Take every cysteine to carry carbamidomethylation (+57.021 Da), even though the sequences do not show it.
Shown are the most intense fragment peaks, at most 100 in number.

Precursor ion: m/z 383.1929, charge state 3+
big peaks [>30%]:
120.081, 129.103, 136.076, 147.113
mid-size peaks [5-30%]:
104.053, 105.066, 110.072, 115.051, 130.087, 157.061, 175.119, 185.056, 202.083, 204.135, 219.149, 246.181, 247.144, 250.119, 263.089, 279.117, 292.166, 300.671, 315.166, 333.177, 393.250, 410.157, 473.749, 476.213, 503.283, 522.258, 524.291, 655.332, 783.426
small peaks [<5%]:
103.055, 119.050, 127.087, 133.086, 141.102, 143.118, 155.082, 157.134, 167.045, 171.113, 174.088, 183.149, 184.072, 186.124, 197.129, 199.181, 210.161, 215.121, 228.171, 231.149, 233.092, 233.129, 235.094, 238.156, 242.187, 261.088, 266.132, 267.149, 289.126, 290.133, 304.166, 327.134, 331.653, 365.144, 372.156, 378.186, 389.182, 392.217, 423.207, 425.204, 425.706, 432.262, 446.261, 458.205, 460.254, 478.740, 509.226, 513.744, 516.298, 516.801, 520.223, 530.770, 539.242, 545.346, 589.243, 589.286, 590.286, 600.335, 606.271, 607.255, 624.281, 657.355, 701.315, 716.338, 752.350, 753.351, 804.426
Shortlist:
1. SNYKMMFVK | firm, 99%
Mods: none | Backbone bonds with an ion: 8 of 8 | Source protein: Small acidic protein (SMAP, O00193) | Position in protein: 171-179 | Measured neutral mass: 1146.557 Da | Residues the ladder does not order: none
Peak annotations: 104.053 (imm M) | 120.081 (imm F) | 129.103 (y1-H2O+) | 130.087 (y1-NH3+) | 136.076 (imm Y) | 147.113 (y1+) | 174.088 (a2+) | 184.072 (b2-H2O+) | 185.056 (b2-NH3+) | 197.129 (y3++) | 202.083 (b2+) | 219.149 (internal FV-CO) | 228.171 (y2-H2O+) | 235.094 (internal MM-CO) | 246.181 (y2+) | 247.144 (internal FV) | 263.089 (internal MM) | 279.117 (internal MF) | 292.166 (internal YK) | 365.144 (b3+) | 378.186 (internal MFV) | 392.217 (y6++) | 393.250 (y3+) | 410.157 (internal MMF) | 423.207 (internal YKM) | 473.749 (y7++) | 476.213 (b4-NH3+) | 509.226 (internal MMFV) | 522.258 (y8-NH3++) | 524.291 (y4+) | 530.770 (y8++) | 606.271 (b5-H2O+) | 607.255 (b5-NH3+) | 624.281 (b5+) | 655.332 (y5+) | 783.426 (y6+)

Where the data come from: The specimen is from Homo sapiens. Digestion: trypsin. Fragmentation by HCD.